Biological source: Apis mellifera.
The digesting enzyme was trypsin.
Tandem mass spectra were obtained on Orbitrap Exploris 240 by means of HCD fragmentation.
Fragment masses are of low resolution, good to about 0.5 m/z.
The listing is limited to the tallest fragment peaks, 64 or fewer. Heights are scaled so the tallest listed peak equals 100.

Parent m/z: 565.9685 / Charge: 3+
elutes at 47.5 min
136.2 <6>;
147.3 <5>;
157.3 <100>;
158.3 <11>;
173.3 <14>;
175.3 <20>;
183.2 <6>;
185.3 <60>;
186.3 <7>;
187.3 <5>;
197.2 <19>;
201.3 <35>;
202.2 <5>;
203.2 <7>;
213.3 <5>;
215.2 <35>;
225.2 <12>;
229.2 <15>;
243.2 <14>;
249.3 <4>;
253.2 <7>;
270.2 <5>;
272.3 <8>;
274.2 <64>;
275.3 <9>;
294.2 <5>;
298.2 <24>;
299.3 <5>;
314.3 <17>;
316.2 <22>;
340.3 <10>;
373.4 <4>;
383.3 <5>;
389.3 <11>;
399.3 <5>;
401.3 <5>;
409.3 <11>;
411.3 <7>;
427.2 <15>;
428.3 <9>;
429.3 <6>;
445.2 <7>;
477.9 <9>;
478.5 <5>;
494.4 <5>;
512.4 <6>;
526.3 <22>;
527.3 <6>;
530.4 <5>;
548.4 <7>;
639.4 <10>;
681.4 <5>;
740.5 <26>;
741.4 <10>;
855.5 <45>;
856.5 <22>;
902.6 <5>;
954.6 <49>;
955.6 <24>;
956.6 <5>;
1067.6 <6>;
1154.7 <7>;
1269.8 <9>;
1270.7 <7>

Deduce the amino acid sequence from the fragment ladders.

Precursor at m/z 565.9685 and 3+, hence neutral mass 1694.884 Da.

Take water plus a proton (19.018) as the start and read the y series from the C-terminus:
y1 175.3: +156.3 = R
y2 274.2: +98.9 = V
y3 389.3: +115.1 = D
y4 526.3: +137.0 = H
y5 639.4: +113.1 = L/I
y6 740.5: +101.1 = T
y7 855.5: +115.0 = D
y8 954.6: +99.1 = V
y9 1067.6: +113.0 = L/I
y10 1154.7: +87.1 = S
y11 1269.8: +115.1 = D
End of the y ladder to MH+: 426.1 = an unresolved gap

b series, read from the N-terminus, beginning at a proton (1.007):
b2 185.3: +184.3 = a gap that could be A + L/I, or P + S
b3 314.3: +129.0 = E
b4 427.2: +112.9 = L/I

That gives {184.3}ELDSLVDTLHDVR; these steps do not settle the rest. Any L could be I.

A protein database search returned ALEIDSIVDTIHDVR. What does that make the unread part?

- AL: calculated 184.121, observed 184.3
Its calculated mass is 1694.884 Da, and the precursor gives 1694.884.

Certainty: almost certain
Identified fragments:
  175.3 y1
  274.2 y2
  389.3 y3
  526.3 y4
  639.4 y5
  740.5 y6
  855.5 y7
  954.6 y8
  477.9 y8++
  1067.6 y9
  1154.7 y10
  1269.8 y11
  185.3 b2
  314.3 b3
  427.2 b4
  409.3 b4-H2O
  157.3 a2
  399.3 a4
  527.3 y4 13C
  741.4 y6 13C
  856.5 y7 13C
  955.6 y8 13C
  1270.7 y11 13C